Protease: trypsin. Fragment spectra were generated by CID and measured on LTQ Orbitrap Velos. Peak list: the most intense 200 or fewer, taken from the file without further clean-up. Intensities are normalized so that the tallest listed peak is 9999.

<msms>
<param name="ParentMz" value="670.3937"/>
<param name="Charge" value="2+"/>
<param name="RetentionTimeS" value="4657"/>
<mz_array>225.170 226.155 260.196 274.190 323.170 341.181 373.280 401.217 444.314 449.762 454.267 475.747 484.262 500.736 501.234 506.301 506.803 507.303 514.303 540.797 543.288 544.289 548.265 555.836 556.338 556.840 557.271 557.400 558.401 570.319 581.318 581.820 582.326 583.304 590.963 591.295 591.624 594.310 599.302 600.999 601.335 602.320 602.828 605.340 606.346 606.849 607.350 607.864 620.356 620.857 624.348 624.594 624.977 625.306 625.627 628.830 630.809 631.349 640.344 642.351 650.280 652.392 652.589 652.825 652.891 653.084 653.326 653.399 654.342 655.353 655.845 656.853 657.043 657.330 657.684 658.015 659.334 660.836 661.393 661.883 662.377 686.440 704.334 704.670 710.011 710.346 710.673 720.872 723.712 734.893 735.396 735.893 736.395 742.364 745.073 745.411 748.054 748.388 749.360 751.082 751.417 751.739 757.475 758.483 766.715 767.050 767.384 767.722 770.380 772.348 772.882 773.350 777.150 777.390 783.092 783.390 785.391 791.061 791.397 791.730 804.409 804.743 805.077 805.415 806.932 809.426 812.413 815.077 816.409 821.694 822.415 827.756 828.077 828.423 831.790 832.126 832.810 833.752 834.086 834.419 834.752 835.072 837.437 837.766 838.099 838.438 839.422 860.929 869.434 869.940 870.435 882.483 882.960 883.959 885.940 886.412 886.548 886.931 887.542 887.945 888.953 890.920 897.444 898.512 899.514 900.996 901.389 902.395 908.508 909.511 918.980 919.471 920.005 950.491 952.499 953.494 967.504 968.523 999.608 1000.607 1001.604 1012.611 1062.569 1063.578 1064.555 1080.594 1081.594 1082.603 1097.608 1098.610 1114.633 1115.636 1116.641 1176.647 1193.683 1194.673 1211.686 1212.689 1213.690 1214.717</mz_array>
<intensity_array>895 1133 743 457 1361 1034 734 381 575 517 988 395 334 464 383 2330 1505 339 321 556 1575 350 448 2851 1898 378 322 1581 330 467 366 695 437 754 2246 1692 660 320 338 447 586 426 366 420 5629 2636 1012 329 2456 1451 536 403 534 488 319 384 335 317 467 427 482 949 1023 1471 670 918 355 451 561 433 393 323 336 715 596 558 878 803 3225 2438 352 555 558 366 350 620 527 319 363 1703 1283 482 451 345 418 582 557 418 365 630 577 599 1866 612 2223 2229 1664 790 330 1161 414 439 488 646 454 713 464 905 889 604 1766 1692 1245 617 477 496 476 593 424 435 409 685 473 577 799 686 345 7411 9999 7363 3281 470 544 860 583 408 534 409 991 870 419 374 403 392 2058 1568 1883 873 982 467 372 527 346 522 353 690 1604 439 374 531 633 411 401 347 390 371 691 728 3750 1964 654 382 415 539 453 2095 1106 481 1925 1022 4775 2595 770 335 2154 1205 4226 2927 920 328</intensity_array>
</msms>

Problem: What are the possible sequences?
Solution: KPDIEAELALLK - 99%

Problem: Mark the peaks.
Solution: {"226.16": "b2", "260.20": "y2", "323.17": "b3-18", "341.18": "b3", "373.28": "y3", "444.31": "y4", "454.27": "b4", "475.75": "b9-17^2+", "484.26": "b9^2+", "540.80": "b10^2+", "557.40": "y5", "558.40": "y5 iso1", "583.30": "b5", "606.35": "y11^2+", "606.85": "y11^2+ iso1", "607.35": "y11^2+ iso2", "654.34": "b6", "661.39": "prec-18^2+", "661.88": "prec-17^2+", "686.44": "y6", "757.48": "y7", "758.48": "y7 iso1", "783.39": "b7", "950.49": "b9-17", "967.50": "b9", "999.61": "y9", "1000.61": "y9 iso1", "1001.60": "y9 iso2", "1062.57": "b10-18", "1063.58": "b10-17", "1080.59": "b10", "1081.59": "b10 iso1", "1082.60": "b10 iso2", "1097.61": "y10-17", "1098.61": "y10-17 iso1", "1114.63": "y10", "1115.64": "y10 iso1", "1116.64": "y10 iso2", "1176.65": "b11-17", "1193.68": "b11", "1211.69": "y11", "1212.69": "y11 iso1", "1213.69": "y11 iso2"}